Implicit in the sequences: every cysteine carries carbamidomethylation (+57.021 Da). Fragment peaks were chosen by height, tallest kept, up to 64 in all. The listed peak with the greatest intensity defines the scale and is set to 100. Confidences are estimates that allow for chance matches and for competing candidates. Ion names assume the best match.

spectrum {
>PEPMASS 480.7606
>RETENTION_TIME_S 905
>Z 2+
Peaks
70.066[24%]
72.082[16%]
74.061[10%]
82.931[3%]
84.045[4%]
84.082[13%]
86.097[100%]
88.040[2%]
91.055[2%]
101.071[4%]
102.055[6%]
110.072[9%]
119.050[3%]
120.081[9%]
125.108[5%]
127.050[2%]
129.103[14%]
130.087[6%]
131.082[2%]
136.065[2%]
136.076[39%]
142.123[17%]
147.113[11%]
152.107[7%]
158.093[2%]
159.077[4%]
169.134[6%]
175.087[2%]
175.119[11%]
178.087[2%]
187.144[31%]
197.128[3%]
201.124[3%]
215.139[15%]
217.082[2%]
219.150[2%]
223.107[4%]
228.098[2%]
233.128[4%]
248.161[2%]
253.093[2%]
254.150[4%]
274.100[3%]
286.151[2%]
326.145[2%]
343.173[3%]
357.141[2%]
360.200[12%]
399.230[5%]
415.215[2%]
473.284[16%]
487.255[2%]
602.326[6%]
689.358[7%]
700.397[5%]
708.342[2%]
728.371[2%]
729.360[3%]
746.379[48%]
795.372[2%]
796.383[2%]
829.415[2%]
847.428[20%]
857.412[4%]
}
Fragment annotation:
175.119: y1
360.200: y3
473.284: y4
602.326: y5
689.358: y6
746.379: y7
847.428: y8
215.139: b2
158.093: y1-NH3
286.151: y2-NH3
343.173: y3-NH3
728.371: y7-H2O
729.360: y7-NH3
829.415: y8-H2O
415.215: y8-H2O^2+
197.128: b2-H2O
254.150: b3-H2O
187.144: a2
131.082: internal TG-CO
159.077: internal TG
217.082: internal SE
74.061: imm T
84.045: imm E-H2O
86.097: imm L/I
101.071: imm Q
102.055: imm E
Hits:
* LTGSELGQR, probability 99%
PTMs: none; Molecular formula: C39H69N13O15; Theoretical neutral mass: 959.5036 Da; Error: +3.2 ppm; Matched intensity: 57%; Bond coverage: 7 of 8; Observed mass: 959.507 Da; Residues the ladder does not order: G7-Q8

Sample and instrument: Protease for the digest: trypsin. For these spectra the fragmentation method was HCD.